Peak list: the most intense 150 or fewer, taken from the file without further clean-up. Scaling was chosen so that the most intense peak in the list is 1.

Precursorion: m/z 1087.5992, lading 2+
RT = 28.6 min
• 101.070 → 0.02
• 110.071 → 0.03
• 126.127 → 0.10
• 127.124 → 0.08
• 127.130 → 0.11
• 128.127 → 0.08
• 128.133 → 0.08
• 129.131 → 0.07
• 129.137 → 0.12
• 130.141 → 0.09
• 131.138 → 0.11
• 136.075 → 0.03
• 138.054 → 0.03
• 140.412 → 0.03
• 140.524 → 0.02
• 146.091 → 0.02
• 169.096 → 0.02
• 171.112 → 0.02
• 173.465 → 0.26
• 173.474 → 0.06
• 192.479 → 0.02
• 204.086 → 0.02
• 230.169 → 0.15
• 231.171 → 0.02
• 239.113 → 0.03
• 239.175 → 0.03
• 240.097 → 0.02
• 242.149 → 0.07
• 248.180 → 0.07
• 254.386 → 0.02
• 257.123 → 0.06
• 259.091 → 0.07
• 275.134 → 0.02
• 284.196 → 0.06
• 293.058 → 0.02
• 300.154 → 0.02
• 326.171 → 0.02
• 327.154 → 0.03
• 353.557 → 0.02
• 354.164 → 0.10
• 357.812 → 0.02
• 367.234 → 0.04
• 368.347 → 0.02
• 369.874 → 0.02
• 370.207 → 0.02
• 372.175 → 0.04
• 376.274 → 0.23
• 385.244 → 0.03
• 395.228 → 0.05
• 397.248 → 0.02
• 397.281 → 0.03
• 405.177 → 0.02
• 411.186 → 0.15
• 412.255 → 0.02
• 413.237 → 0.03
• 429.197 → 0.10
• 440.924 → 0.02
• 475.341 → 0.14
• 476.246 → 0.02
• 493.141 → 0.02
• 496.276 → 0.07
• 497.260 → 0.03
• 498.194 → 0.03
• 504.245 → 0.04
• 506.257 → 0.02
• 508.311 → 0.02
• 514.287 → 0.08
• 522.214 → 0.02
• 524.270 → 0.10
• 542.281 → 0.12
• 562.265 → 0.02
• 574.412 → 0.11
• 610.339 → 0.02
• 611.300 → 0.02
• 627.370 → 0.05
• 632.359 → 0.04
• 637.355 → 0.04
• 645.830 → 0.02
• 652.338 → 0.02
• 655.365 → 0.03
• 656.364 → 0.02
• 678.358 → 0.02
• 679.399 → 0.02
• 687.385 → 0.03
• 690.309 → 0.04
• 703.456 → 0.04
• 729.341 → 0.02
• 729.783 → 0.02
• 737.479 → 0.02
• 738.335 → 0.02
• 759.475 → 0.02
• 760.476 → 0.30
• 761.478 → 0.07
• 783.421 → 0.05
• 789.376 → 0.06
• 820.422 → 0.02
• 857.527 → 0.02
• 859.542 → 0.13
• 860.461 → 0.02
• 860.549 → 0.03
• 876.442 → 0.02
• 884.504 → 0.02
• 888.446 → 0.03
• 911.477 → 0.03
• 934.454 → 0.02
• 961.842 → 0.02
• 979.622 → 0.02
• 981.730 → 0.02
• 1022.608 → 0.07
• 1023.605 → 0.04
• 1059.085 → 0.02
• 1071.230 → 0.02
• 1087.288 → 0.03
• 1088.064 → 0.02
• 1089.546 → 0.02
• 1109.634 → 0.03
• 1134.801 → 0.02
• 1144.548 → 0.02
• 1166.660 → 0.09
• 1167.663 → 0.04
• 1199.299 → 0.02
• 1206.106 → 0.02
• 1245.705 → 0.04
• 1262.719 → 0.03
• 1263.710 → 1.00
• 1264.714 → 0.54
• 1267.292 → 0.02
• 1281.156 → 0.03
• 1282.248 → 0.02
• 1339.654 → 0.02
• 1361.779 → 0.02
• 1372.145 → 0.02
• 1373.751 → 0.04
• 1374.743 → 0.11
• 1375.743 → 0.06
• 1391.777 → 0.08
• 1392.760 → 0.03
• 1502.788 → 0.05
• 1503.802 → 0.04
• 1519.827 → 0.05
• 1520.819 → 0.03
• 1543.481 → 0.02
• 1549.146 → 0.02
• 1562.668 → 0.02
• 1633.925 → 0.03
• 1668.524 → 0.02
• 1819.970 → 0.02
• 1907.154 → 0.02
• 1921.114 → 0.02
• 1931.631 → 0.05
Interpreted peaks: 101.070 immonium Q | 126.127 reporter ion | 127.124 reporter ion | 127.130 reporter ion | 128.127 reporter ion | 128.133 reporter ion | 129.131 reporter ion | 129.137 reporter ion | 130.141 reporter ion | 131.138 reporter ion | 136.075 immonium Y | 171.112 int(LG) | 230.169 whole tag | 231.171 whole tag M+1 | 242.149 int(LQ) | 257.123 int(QQ) | 259.091 b2 | 284.196 int(LGL) | 300.154 int(ELG) | 354.164 b3-H2O | 370.207 int(LQQ) | 372.175 b3 | 376.274 y1 | 397.281 int(LGLL) | 405.177 int(PGSY) | 411.186 b4-H2O | 412.255 int(GLLQ) | 413.237 int(ELGL) | 429.197 b4 | 475.341 y2 | 504.245 int(PGSYV) | 514.287 a5 | 524.270 b5-H2O | 542.281 b5 | 574.412 y3 | 627.370 a6 | 632.359 y10 2+ | 637.355 b6-H2O | 655.365 b6 | 656.364 b6 M+1 | 687.385 y11-H2O 2+ | 703.456 y4 | 760.476 y5 | 761.478 y5 M+1 | 783.421 b7 | 859.542 y6 | 860.549 y6 M+1 | 911.477 b8 | 1022.608 y7 | 1023.605 y7 M+1 | 1109.634 y8 | 1166.660 y9 | 1167.663 y9 M+1 | 1245.705 y10-H2O | 1263.710 y10 | 1264.714 y10 M+1 | 1373.751 y11-H2O | 1374.743 y11-NH3 | 1375.743 y11-NH3 M+1 | 1391.777 y11 | 1502.788 y12-NH3 | 1503.802 y12-NH3 M+1 | 1519.827 y12 | 1520.819 y12 M+1
Interpretation: EELGLLQQPGSYVGEVVK[TMT6plex] (almost certain, 99%)
Modifications: a TMT 6/10/11-plex tag on K18 | Calculated mass: 2173.1833 Da | Precursor error: +0.2 ppm | Intensity explained: 71% | Bond coverage: 16 of 17 | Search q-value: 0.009 | Protein: 26S proteasome regulatory subunit 8 homolog (CTHT_0007690, G0RYS1) | Position in protein: 44-61 | Species: Chaetomium thermophilum | Observed mass: 2173.184 Da

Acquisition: Biological source: Thermochaetoides thermophila. Recorded for this sample: strain: CGMCC 3.17990; material: mycelium; medium: CCM medium; time: 3 days growth; temperature: 30, 50 and 55 °C mixed in one TMT set; fraction: 10. The proteins underwent trypsin digestion. Precursors were fragmented using HCD; instrument: Q Exactive Plus.